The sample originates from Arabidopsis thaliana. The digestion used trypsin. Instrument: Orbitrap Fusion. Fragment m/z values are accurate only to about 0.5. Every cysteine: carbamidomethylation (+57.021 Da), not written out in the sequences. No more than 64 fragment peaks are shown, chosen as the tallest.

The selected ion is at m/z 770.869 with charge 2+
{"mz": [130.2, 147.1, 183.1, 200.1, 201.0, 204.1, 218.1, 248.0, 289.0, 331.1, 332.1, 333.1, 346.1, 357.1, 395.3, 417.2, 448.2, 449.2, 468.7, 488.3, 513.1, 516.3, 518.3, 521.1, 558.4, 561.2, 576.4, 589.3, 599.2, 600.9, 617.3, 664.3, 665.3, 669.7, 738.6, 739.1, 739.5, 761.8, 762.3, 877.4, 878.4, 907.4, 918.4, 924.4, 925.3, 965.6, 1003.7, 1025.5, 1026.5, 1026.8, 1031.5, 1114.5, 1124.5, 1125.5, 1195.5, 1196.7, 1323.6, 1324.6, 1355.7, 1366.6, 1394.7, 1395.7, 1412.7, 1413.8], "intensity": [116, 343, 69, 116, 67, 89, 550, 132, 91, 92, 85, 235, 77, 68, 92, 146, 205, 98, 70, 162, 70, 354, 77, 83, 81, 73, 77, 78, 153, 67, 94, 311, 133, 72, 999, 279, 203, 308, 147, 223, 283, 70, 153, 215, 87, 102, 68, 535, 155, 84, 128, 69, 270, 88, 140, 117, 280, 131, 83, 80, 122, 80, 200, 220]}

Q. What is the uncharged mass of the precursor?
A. 1539.723 Da. Working: subtract the proton mass 1.00728 from the m/z, then multiply by 2.

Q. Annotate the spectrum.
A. y1 = 147.1, y2 = 218.1, y3 = 333.1, y4 = 448.2, y6 = 664.3, y8 = 924.4, y9 = 1025.5, y9^2 = 513.1, y10 = 1124.5, y11 = 1195.5, y13 = 1412.7, b3 = 346.1, b4 = 417.2, b5 = 516.3, b6 = 617.3, b8 = 877.4, b12 = 1323.6, y2-H2O = 200.1, y8-NH3 = 907.4, b6-H2O = 599.2, a5 = 488.3, a6 = 589.3, a13 = 1366.6, p-H2O^2 = 761.8, y6 iso1 = 665.3, y8 iso1 = 925.3, y9 iso1 = 1026.5, y10 iso1 = 1125.5, y11 iso1 = 1196.7, b12 iso1 = 1324.6, y13 iso1 = 1413.8

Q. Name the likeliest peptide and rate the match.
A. {"KGCAVTFISEDDAK": 0.99}

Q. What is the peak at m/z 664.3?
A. Peak m/z 664.3 -> y6: the last 6 residues (SEDDAK), charge 1+.

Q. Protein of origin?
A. DEAD-box ATP-dependent RNA helicase 42 (RH42, Q8H0U8), residues 873 to 886 (other genes whose proteins hold it: 8).